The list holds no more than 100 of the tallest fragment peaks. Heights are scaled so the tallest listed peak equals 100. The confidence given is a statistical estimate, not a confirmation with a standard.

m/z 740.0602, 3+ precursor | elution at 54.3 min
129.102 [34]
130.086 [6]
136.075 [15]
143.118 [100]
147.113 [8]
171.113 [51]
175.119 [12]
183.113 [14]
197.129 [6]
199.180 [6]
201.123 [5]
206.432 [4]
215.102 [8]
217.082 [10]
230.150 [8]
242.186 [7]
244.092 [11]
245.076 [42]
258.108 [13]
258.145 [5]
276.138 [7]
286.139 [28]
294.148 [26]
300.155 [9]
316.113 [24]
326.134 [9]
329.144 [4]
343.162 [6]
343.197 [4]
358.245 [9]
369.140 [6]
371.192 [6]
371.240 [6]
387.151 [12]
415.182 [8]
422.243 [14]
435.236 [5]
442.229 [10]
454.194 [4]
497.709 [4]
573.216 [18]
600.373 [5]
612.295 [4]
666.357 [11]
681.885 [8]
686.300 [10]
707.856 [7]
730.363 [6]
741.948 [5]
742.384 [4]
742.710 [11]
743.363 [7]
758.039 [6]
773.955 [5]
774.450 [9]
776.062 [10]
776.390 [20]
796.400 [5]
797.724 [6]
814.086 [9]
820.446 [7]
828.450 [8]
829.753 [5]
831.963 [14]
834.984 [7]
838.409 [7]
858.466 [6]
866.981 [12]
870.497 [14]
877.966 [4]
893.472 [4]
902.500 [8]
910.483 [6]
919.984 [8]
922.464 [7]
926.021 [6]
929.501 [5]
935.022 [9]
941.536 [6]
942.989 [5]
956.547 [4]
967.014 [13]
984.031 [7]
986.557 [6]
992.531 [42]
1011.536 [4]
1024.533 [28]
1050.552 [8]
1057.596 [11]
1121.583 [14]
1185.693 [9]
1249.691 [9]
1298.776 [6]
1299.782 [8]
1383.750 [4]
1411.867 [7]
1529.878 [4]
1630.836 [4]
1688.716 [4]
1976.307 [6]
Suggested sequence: AVDEAADALLKAKEELEKM[Oxidation]K
Estimated confidence: high
Modifications: oxidation on M19
Molecular formula: C95H164N24O34S
Calculated monoisotopic mass: 2217.1562 Da
Error: +1.1 ppm
Matched intensity: 57%
Bonds covered: 13 of 19
Neutral mass: 2217.159 Da
Fragment matches: y1 147.113, y2 294.148, y3 422.243, y7 922.464, y8 1050.552, y9 1121.583, y10 1249.691, y11²⁺ 681.885, y13²⁺ 773.955, y15²⁺ 866.981, y16²⁺ 902.500, y17²⁺ 967.014, y18²⁺ 1024.533, b2 171.113, b3 286.139, b4 415.182, y1-H2O 129.102, y1-NH3 130.086, y2-CH4SO 230.150, y2-H2O 276.138, y3-CH4SO 358.245, y5-CH4SO 600.373, y6-NH3 776.390, y8-CH4SO 986.557, y13-NH3 1529.878, y13-CH4SO²⁺ 741.948, y15-CH4SO²⁺ 834.984, y15-NH3²⁺ 858.466, y16-CH4SO²⁺ 870.497, y17-CH4SO²⁺ 935.022, y18-CH4SO²⁺ 992.531, a2 143.118, a3 258.145, AAD internal 258.108, DAL internal 300.155, DEA internal 316.113, AADA internal 329.144, ADAL internal 371.192, DEAA internal 387.151, y13²⁺+i 774.450

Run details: The sample was prepared from Homo sapiens. Experimental condition: clinical group: histologically normal; time: fetal; material: ovary; extract: basic reversed-phase peptide fractionation; method: basic reversed-phase fractionation, LTQ Orbitrap Elite; fraction: 16. Digestion of the proteins employed trypsin. Fragmentation = HCD.